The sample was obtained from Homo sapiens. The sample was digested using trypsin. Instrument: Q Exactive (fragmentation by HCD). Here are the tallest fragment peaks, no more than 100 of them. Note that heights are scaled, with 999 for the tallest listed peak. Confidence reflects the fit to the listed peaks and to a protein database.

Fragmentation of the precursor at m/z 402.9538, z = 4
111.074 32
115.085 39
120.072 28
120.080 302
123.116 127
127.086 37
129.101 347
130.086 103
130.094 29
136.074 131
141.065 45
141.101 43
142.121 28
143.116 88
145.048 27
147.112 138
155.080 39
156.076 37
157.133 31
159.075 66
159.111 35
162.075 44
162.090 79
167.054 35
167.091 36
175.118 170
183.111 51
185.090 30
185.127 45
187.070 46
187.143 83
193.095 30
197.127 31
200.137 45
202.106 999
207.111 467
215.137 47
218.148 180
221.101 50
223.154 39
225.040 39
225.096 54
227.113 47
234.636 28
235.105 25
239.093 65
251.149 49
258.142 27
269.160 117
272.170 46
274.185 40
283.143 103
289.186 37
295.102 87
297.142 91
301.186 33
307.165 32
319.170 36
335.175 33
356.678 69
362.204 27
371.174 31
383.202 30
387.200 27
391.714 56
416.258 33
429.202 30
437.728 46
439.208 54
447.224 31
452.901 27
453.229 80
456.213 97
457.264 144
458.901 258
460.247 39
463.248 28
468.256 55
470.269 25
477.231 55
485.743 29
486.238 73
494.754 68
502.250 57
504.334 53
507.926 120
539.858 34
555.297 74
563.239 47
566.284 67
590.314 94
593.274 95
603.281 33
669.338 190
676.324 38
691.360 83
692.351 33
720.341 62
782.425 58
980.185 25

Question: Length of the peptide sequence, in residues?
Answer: Peptide length = 13 residues.

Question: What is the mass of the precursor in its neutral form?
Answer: Multiplying (m/z − 1.00728) by 4 gives a neutral mass of 1607.786 Da.

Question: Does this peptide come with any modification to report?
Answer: Yes, namely carbamidomethylation on H11.

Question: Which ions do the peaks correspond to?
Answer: 175.118 (y1), 274.185 (y2), 234.636 (y3^2), 555.297 (y4), 669.338 (y5), 335.175 (y5^2), 782.425 (y6), 391.714 (y6^2), 460.247 (y7^2), 307.165 (y7^3), 566.284 (y9^2), 458.901 (y11^3), 507.926 (y12^3), 235.105 (b2), 383.202 (y6-17^2), 207.111 (a2), 120.080 (F immonium)

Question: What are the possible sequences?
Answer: SFSRPDHLNSH(cam)VR [high]

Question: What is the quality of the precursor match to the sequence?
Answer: Error in ppm: -3.5 (calculated m/z 402.9552).